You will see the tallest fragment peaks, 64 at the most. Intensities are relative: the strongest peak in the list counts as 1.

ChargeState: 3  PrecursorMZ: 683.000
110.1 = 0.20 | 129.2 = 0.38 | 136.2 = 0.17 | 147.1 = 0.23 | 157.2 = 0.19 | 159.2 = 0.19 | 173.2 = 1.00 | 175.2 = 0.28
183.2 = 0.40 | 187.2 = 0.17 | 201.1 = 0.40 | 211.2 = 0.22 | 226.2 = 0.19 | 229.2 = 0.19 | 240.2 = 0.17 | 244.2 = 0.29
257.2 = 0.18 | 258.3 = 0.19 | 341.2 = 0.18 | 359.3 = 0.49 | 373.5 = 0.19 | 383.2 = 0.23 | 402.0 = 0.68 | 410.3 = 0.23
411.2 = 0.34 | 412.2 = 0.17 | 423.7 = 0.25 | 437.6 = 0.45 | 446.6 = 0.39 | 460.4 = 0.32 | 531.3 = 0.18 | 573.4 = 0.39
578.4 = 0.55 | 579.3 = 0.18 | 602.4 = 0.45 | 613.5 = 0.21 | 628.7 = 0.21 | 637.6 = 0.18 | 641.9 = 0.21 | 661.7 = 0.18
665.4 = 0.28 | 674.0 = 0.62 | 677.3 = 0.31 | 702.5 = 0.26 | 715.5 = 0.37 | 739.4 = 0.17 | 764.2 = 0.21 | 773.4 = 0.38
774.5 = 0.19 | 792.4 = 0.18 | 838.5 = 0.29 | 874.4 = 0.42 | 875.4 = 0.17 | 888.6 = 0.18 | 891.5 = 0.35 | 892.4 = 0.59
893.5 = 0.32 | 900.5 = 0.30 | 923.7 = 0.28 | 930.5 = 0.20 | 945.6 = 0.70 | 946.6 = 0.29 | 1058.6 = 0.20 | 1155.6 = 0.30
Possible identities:
#1 EGTHDSHGAPLGDAEIALTR - very high, 99%
Elemental formula: C85H135N27O32
Calculated mass: 2045.9766 Da
Bonds covered: 11 of 19
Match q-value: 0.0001
Neutral mass: 2045.978 Da
Order not fixed by the main ion series: E1-G2, T3-G8, A17-T19
Fragment annotation: 175.2 (y1), 460.4 (y4), 573.4 (y5), 702.5 (y6), 773.4 (y7), 888.6 (y8), 945.6 (y9), 1058.6 (y10), 1155.6 (y11), 578.4 (y11^2), 187.2 (b2), 411.2 (b8^2), 892.4 (b9), 157.2 (y1-H2O), 258.3 (y2-H2O), 874.4 (b9-H2O), 159.2 (a2), 677.3 (precursor-H2O^3), 110.1 (immonium H), 774.5 (y7 iso1), 875.4 (b9-H2O iso1), 893.5 (b9 iso1), 946.6 (y9 iso1)

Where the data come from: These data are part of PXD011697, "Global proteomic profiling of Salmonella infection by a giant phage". Experimental condition: organism: Salmonella enterica serovar Typhimurium; material: cells; medium: M9CA medium with glucose. The enzyme used for digestion was trypsin. MS instrument: Orbitrap Fusion Lumos. Low-resolution MS/MS; allow 0.5 m/z on fragment masses.